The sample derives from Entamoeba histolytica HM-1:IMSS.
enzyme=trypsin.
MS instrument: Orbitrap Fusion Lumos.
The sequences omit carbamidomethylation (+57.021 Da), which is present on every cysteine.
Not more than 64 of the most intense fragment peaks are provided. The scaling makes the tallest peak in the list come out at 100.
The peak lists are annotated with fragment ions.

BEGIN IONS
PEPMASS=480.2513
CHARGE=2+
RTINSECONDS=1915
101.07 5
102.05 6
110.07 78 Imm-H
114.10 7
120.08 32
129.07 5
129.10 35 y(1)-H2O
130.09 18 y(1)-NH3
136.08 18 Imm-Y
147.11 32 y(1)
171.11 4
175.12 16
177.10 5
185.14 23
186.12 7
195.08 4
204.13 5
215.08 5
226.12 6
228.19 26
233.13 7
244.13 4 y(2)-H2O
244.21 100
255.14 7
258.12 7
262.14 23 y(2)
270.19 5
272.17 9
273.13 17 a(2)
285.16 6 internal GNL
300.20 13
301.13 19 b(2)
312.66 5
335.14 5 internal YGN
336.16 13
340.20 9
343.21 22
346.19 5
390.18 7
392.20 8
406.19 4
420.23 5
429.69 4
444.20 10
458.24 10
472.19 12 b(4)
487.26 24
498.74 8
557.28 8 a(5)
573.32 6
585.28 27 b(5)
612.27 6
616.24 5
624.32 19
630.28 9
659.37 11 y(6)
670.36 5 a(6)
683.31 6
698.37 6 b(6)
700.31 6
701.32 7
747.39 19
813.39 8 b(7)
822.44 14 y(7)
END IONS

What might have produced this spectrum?
HYGNLIDK
Assignment confidence: firm, 99%